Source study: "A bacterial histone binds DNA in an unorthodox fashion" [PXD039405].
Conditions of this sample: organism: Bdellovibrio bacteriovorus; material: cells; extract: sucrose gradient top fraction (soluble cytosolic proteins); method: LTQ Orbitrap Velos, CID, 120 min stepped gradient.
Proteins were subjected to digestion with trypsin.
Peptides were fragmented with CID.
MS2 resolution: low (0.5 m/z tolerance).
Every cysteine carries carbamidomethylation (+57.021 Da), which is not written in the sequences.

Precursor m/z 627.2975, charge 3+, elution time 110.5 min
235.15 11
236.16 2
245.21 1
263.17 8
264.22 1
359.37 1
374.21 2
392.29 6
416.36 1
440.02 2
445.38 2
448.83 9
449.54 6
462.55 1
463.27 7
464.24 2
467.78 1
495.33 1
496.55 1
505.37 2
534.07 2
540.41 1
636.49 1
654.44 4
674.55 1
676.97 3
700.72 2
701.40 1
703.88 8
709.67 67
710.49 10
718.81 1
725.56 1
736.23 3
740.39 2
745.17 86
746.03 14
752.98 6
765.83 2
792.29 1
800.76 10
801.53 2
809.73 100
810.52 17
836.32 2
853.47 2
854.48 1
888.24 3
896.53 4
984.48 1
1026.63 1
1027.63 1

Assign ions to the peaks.
654.44: y5 | 896.53: y8 | 448.83: y8^2 | 709.67: y12^2 | 745.17: y13^2 | 809.73: y14^2 | 263.17: b2 | 392.29: b3 | 463.27: b4 | 984.48: b8 | 440.02: y8-H2O^2 | 505.37: y9-H2O^2 | 374.21: b3-H2O | 445.38: b4-H2O | 235.15: a2 | 800.76: y14-H2O^2 or y14-NH3^2 | 464.24: b4+i

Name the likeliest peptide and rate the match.
DFEAYNLMGNAHTLQR
Confidence: 99%
Close rivals: -

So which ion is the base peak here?
The peak at m/z 809.73 belongs to y14^2, i.e. the last 14 residues (EAYNLMGNAHTLQR), charge 2+.